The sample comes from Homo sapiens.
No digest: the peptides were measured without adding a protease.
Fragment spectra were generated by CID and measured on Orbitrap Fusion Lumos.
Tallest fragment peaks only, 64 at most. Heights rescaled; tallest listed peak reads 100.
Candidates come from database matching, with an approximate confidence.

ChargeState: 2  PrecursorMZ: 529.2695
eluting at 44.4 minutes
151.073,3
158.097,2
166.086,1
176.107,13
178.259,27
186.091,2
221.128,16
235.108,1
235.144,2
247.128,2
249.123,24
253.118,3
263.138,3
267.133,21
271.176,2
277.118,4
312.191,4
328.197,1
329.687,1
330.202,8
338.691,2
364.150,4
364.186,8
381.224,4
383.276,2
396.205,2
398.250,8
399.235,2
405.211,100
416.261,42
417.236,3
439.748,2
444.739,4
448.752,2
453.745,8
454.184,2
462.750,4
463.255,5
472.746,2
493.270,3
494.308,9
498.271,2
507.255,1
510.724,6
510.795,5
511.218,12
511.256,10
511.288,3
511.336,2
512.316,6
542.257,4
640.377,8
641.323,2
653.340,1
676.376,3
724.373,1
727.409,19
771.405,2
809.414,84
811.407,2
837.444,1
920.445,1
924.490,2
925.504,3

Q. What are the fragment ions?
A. y2 = 247.128, y5 = 542.257, y6 = 641.323, y8 = 809.414, y8++ = 405.211, b2 = 249.123, b6 = 653.340, b7 = 724.373, b8 = 811.407, b9 = 924.490, b9++ = 462.750, y8-H2O++ = 396.205, b5-H2O = 498.271, b9-H2O++ = 453.745, a2 = 221.128

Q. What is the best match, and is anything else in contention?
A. FTPAVHASLD - 99%
Looks chimeric with: RLIQESPTL, 2+, precursor 528.81. Ions: y3 = 330.202, b3 = 383.276, y4 = 417.236, b4 = 511.336, b5 = 640.377, b6 = 727.409, b8 = 925.504